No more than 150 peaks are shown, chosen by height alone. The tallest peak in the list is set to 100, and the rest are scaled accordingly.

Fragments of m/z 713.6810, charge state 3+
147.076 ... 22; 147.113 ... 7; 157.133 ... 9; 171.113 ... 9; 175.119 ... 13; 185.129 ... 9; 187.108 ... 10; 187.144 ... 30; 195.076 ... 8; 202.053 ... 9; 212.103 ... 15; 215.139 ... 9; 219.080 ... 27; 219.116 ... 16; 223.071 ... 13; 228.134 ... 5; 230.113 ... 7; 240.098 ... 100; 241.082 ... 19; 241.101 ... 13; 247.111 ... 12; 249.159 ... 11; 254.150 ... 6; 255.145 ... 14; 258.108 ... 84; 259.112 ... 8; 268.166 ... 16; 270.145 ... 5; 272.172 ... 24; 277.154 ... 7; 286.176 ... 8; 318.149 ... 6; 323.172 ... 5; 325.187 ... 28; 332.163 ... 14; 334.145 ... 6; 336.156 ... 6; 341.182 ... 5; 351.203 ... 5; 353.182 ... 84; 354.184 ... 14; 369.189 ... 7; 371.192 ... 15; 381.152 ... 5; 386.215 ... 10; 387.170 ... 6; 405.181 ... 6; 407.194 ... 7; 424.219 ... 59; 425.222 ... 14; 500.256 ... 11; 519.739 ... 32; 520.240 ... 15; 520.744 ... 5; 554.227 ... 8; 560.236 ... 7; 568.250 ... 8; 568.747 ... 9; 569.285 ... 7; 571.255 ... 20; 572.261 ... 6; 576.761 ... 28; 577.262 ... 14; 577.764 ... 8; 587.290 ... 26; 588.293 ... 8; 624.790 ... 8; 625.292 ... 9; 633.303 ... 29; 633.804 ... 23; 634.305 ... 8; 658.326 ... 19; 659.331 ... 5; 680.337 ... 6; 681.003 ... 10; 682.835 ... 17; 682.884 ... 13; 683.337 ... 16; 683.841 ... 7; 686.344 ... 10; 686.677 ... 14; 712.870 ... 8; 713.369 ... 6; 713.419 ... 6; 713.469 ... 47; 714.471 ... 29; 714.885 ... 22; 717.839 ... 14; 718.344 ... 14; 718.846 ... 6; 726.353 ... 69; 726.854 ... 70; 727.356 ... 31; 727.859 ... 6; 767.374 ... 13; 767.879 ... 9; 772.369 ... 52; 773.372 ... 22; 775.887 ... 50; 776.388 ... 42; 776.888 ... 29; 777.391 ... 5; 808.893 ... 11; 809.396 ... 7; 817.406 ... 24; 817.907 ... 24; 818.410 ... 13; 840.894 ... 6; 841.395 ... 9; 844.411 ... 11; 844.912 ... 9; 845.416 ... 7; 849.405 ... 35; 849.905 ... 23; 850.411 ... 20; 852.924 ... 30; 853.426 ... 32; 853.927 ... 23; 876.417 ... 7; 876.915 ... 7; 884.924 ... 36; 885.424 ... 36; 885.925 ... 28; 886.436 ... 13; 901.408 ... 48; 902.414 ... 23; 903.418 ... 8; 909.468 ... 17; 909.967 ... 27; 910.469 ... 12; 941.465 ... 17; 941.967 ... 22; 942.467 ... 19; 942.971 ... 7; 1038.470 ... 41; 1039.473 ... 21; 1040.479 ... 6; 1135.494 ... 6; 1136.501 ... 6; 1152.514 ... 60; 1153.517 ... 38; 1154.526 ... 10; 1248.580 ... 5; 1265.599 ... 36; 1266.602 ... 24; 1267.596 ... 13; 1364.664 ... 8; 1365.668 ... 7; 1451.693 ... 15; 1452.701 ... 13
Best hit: EQLAM[+15.9949]VSVINHENASNNPR [99%]
Modifications: oxidation on M5
Chemical formula: C87H143N29O32S
Mass error: +1.7 ppm
Cleavages seen: 17 of 18
From protein: Acetyl-CoA acetyltransferase (MTH_793, O26884)
Location: 161-179
Species: Methanothermobacter thermautotrophicus
Measured neutral mass: 2138.021 Da
Fragment annotation: 175.119 (y1); 272.172 (y2); 386.215 (y3); 500.256 (y4); 587.290 (y5); 658.326 (y6); 772.369 (y7); 901.408 (y8); 1038.470 (y9); 519.739 (y9^2+); 1152.514 (y10); 576.761 (y10^2+); 1265.599 (y11); 633.303 (y11^2+); 1364.664 (y12); 682.835 (y12^2+); 1451.693 (y13); 726.353 (y13^2+); 775.887 (y14^2+); 849.405 (y15^2+); 884.924 (y16^2+); 941.465 (y17^2+); 258.108 (b2); 371.192 (b3); 255.145 (y2-NH3); 369.189 (y3-NH3); 1135.494 (y10-NH3); 568.250 (y10-NH3^2+); 1248.580 (y11-NH3); 624.790 (y11-NH3^2+); 717.839 (y13-NH3^2+); 767.374 (y14-NH3^2+); 817.406 (y15-CH4SO^2+); 840.894 (y15-NH3^2+); 852.924 (y16-CH4SO^2+); 876.417 (y16-NH3^2+); 909.468 (y17-CH4SO^2+); 240.098 (b2-H2O); 241.082 (b2-NH3); 353.182 (b3-H2O); 424.219 (b4-H2O); 571.255 (b5-H2O); 230.113 (a2); 157.133 (internal-LA-CO); 185.129 (internal-LA); 187.108 (internal-VS); 212.103 (internal-NP); 219.080 (internal-AM[+15.9949]); 219.116 (internal-M[+15.9949]V-CO); 228.134 (internal-IN); 247.111 (internal-M[+15.9949]V); 268.166 (internal-VSV-H2O); 286.176 (internal-VSV); 318.149 (internal-AM[+15.9949]V); 332.163 (internal-LAM[+15.9949]); 334.145 (internal-M[+15.9949]VS); 381.152 (internal-NHE); 405.181 (internal-AM[+15.9949]VS); 241.101 (b2-H2O M+1); 259.112 (b2 M+1); 354.184 (b3-H2O M+1); 425.222 (b4-H2O M+1); 520.240 (y9^2+ M+1); 520.744 (y9^2+ M+2); 568.747 (y10-NH3^2+ M+1); 572.261 (b5-H2O M+1); 577.262 (y10^2+ M+1); 577.764 (y10^2+ M+2); 588.293 (y5 M+1); 625.292 (y11-NH3^2+ M+1); 633.804 (y11^2+ M+1); 634.305 (y11^2+ M+2); 659.331 (y6 M+1); 683.337 (y12^2+ M+1); 683.841 (y12^2+ M+2); 718.344 (y13-NH3^2+ M+1); 718.846 (y13-NH3^2+ M+2); 726.854 (y13^2+ M+1); 727.356 (y13^2+ M+2); 727.859 (y13^2+ M+3); 767.879 (y14-NH3^2+ M+1); 773.372 (y7 M+1); 776.388 (y14^2+ M+1); 776.888 (y14^2+ M+2); 777.391 (y14^2+ M+3); 817.907 (y15-CH4SO^2+ M+1); 818.410 (y15-CH4SO^2+ M+2); 841.395 (y15-NH3^2+ M+1); 849.905 (y15^2+ M+1); 850.411 (y15^2+ M+2); 853.426 (y16-CH4SO^2+ M+1); 853.927 (y16-CH4SO^2+ M+2); 876.915 (y16-NH3^2+ M+1); 885.424 (y16^2+ M+1); 885.925 (y16^2+ M+2); 902.414 (y8 M+1); 903.418 (y8 M+2); 909.967 (y17-CH4SO^2+ M+1); 910.469 (y17-CH4SO^2+ M+2); 941.967 (y17^2+ M+1); 942.467 (y17^2+ M+2); 942.971 (y17^2+ M+3); 1039.473 (y9 M+1); 1040.479 (y9 M+2); 1136.501 (y10-NH3 M+1); 1153.517 (y10 M+1); 1154.526 (y10 M+2); 1266.602 (y11 M+1); 1267.596 (y11 M+2); 1365.668 (y12 M+1); 1452.701 (y13 M+1)

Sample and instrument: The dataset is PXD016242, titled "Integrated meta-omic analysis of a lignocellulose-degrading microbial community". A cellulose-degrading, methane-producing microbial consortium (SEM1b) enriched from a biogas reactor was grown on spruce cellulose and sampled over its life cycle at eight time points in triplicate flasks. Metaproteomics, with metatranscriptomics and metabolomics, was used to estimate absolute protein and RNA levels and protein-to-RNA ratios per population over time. Recorded for this sample: organism: SEM1b microbial consortium (Ruminiclostridium thermocellum, Coprothermobacter proteolyticus, Methanothermobacter thermautotrophicus and others); material: cells from culture; medium: spruce cellulose medium; time: 23 h. Protease: trypsin. Note that the data were acquired on Q Exactive with HCD fragmentation.